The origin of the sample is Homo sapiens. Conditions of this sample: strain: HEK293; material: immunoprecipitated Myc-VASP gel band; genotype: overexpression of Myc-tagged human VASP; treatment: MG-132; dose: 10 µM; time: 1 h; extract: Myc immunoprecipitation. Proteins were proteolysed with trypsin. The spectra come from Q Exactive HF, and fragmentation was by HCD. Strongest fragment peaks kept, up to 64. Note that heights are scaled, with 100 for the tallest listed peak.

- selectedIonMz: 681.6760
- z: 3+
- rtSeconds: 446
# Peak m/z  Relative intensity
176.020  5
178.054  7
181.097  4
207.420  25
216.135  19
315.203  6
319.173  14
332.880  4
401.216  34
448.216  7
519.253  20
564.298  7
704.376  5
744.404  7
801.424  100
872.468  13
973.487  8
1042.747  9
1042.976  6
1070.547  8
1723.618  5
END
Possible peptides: {"VSKQEEASGGPTAPK(cam)AESGR": "40%"}
Observed mass: 2042.006 Da
Marked peaks:
319.173,y(3)
448.216,y(4)
519.253,y(5)
704.376,y(6)
801.424,y(7)
401.216,y(7)++
872.468,y(8)
564.298,y(11)++
315.203,b(3)
216.135,internal SK